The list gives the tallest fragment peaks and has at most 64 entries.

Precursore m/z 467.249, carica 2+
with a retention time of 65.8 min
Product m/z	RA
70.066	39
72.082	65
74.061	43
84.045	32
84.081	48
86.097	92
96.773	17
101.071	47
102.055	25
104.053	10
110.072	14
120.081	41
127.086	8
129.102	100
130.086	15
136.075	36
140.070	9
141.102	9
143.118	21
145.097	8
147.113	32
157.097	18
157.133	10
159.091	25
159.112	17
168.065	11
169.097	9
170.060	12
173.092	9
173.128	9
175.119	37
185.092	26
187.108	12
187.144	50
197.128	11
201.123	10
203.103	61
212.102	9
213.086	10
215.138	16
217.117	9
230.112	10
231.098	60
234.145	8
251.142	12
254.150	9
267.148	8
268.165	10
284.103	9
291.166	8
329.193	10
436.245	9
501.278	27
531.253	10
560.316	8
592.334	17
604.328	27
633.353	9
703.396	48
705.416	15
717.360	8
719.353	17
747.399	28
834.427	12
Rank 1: TEVTDQLK (confidence 55%)
Fragment ions: imm(V) = 72.082 | a1 = 74.061 | imm(E-H2O) = 84.045 | imm(K-NH3) = 84.081 | imm(L/I) = 86.097 | imm(Q) = 101.071 | imm(E) = 102.055 | y1-H2O = 129.102 | y1-NH3 = 130.086 | y1 = 147.113 | a2 = 203.103 | b2-H2O = 213.086 | b2 = 231.098 | y5 = 604.328 | y6 = 703.396

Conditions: Recorded for this sample: organism: Synechococcus; treatment: cyanophage infection. The digestion used trypsin. The mass spectrometer used was Q Exactive, with HCD as the fragmentation method.